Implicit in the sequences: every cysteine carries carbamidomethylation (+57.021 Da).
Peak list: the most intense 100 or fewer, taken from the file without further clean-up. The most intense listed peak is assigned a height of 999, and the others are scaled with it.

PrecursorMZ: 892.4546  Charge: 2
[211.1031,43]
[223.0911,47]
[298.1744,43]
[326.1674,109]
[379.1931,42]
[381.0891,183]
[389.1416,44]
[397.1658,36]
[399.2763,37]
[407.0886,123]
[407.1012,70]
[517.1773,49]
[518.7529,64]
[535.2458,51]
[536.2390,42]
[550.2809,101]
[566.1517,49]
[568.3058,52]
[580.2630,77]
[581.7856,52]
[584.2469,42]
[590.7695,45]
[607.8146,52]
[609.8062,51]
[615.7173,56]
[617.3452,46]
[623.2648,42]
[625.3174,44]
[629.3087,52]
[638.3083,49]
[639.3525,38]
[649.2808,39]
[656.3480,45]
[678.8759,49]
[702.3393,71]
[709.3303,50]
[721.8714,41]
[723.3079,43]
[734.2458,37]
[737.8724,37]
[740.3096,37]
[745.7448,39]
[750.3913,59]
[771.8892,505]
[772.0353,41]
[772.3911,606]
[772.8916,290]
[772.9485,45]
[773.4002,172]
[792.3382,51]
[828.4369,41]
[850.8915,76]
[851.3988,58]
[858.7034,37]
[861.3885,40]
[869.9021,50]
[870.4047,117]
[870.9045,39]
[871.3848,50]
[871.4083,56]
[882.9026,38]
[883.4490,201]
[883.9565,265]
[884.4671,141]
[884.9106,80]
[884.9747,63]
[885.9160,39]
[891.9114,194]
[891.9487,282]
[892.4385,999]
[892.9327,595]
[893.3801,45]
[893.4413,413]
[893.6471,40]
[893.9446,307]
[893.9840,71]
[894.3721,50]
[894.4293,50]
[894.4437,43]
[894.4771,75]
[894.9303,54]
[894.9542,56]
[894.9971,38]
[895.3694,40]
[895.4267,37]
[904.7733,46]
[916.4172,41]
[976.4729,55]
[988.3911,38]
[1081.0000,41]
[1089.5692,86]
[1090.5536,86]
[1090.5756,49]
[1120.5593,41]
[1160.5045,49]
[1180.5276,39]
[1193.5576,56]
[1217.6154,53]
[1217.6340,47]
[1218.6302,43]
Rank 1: QLPEVQLTEEEEVIK (0.90)
Modified residues: none; Calculated mass: 1782.9251 Da; Explained intensity: 27%; Bond coverage: 6 of 14
Peak annotations: 326.1674 is internal PEV, 550.2809 is b5-NH3, 617.3452 is y5, 771.8892 is y13^2, 772.3911 is y13^2+i, 772.8916 is y13^2+2i, 773.4002 is y13^2+3i, 828.4369 is y14^2, 883.4490 is precursor-H2O^2, 883.9565 is precursor-NH3^2, 976.4729 is y8, 1089.5692 is y9, 1090.5756 is y9+i, 1217.6340 is y10, 1218.6302 is y10+i

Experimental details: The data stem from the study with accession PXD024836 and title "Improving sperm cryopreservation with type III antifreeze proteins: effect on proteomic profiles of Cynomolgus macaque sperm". Recorded for this sample: organism: Macaca fascicularis; material: sperm. The sample was digested using trypsin. Instrument for these spectra: timsTOF Pro.